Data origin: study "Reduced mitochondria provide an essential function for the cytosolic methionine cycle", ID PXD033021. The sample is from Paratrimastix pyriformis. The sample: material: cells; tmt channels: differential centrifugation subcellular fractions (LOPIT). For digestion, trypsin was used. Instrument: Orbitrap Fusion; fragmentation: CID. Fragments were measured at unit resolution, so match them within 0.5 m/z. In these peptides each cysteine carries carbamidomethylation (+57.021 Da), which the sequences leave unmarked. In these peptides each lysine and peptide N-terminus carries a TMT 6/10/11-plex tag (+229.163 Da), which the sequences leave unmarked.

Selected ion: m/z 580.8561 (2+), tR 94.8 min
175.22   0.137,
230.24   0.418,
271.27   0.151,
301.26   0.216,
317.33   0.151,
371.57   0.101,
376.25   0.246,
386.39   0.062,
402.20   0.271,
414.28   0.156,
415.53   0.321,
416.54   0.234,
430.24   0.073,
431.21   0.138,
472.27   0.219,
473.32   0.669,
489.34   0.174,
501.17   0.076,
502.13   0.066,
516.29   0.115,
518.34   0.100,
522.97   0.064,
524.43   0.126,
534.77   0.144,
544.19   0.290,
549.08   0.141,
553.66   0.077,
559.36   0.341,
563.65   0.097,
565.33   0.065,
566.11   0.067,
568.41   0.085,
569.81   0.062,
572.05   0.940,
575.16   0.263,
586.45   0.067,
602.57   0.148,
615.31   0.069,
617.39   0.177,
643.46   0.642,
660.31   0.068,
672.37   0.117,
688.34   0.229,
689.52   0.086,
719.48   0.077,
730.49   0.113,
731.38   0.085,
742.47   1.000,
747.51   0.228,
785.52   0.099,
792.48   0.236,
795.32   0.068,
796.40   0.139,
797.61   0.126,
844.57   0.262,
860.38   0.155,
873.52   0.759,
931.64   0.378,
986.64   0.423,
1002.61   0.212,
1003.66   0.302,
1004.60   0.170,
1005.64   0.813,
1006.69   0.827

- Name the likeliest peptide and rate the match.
  - SNIVVMLR	high

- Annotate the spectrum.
  175.22  y1
317.33  b1
402.20  y3-NH3
414.28  b2-NH3
431.21  b2
516.29  a3
518.34  y4
572.05  p-H2O++
617.39  y5
643.46  b4
730.49  y6
742.47  b5
844.57  y7
873.52  b6
986.64  b7